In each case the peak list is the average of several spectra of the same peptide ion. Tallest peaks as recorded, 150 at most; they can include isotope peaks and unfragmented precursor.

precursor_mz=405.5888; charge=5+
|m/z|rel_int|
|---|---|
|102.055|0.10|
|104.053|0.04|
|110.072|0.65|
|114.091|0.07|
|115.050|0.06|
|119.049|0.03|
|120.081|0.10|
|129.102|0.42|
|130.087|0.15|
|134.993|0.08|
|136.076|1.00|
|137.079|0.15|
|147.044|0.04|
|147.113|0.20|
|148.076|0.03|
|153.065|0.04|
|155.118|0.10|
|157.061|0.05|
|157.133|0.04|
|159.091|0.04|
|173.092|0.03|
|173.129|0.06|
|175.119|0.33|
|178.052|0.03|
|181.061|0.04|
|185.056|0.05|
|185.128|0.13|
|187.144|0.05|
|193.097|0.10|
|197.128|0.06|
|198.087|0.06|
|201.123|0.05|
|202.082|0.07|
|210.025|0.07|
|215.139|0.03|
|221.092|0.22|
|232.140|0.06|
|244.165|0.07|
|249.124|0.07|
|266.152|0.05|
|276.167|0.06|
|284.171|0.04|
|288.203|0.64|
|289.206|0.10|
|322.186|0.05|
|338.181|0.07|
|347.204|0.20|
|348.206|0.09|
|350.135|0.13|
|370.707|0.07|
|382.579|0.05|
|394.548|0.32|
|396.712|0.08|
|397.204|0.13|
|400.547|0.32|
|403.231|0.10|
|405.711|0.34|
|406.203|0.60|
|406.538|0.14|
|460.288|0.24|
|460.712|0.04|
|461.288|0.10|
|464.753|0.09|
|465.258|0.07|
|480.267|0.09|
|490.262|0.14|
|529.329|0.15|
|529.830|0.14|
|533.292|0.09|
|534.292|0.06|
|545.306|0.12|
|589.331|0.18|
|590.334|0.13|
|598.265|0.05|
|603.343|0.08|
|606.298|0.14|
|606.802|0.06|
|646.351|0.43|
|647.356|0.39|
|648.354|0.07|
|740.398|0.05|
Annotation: 175.119 -> y1; 288.203 -> y2; 403.231 -> y3; 490.262 -> y4; 603.343 -> y5; 740.398 -> y6; 370.707 -> y6++; 606.298 -> y10++; 202.082 -> b2; 185.056 -> b2-NH3; 338.181 -> int HLS; 104.053 -> Imm-M; 110.072 -> Imm-H; 136.076 -> Imm-Y; 137.079 -> Imm-Y 13C; 289.206 -> y2 13C; 606.802 -> y10++ 13C
Likeliest peptide: SNM(+15.99)NNHVGYNHHLSDIR
Certainty: 0.99
Mods: oxidation on M3
Calculated mass: 2022.9079 Da
Explained intensity: 33%
Bonds covered: 8 of 16
Protein: Putative aminohydrolase SsnA (ssnA, Q46812)
Order not shown by the fragments: S1-N2, M3-V7, G8-H11

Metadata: Sample species: Escherichia coli. Fragmented by HCD.